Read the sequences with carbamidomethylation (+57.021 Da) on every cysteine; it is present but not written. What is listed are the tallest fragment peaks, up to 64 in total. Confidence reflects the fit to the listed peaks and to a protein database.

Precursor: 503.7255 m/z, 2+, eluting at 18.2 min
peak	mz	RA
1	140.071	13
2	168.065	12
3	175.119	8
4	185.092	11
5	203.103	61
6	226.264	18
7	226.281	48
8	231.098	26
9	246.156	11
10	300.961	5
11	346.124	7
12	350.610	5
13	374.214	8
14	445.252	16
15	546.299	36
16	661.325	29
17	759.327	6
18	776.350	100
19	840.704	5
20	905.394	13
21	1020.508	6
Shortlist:
#1 TEDDTAQAR - 99%
Formula: C38H63N13O19
Precursor mass error: +0.1 ppm
Intensity explained: 72%
Protein match: Uncharacterized protein (CHLRE_08g368500v5, A8J450)
Species: Chlamydomonas reinhardtii
Measured neutral mass: 1005.436 Da
Interpreted peaks: 175.12 y1, 246.16 y2, 374.21 y3, 445.25 y4, 546.30 y5, 661.33 y6, 776.35 y7, 905.39 y8, 231.10 b2, 346.12 b3, 759.33 y7-NH3, 203.10 a2

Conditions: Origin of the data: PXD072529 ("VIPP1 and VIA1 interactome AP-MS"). Species listed for the study: Synechocystis sp. PCC 6803 and Chlamydomonas reinhardtii. Sample details: extract: co-immunoprecipitation eluate, in-gel trypsin digest. Enzymatic digestion was performed using trypsin. MS2 fragmentation method: HCD.